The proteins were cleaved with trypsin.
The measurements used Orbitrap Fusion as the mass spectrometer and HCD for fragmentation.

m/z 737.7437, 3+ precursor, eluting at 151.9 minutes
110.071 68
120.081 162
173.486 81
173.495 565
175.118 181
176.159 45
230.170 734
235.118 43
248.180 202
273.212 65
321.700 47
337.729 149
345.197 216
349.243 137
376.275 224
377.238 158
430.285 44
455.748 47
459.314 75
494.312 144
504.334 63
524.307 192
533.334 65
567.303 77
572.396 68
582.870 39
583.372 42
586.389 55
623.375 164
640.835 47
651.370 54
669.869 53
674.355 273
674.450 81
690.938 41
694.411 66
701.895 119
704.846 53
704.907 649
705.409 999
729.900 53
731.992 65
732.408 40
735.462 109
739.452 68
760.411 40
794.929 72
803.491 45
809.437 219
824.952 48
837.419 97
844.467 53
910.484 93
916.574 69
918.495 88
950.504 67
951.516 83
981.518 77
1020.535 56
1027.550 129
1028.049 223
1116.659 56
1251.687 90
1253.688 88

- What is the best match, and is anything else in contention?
  [+229.1629]-FFVADTANEALEAAK[+229.1629]R
Confidence: very strong, 99%

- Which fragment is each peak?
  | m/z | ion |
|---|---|
| 120.081 | imm. F |
| 175.118 | y1 |
| 230.170 | cleaved tag |
| 337.729 | y4^2 |
| 349.243 | a1 |
| 377.238 | b1 |
| 494.312 | y7^2 |
| 524.307 | b2 |
| 586.389 | y3-NH3 |
| 623.375 | b3 |
| 651.370 | y10^2 |
| 674.450 | y4 |
| 694.411 | b4 |
| 701.895 | y11^2 |
| 794.929 | y13^2 |
| 803.491 | y5 |
| 809.437 | b5 |
| 844.467 | y14^2 |
| 910.484 | b6 |
| 916.574 | y6 |
| 981.518 | b7 |
| 1116.659 | y8 |

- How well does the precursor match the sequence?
  Against the calculated m/z of 737.7440, the error is -0.4 ppm.

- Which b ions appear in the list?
  b1, b2, b3, b4, b5, b6 and b7.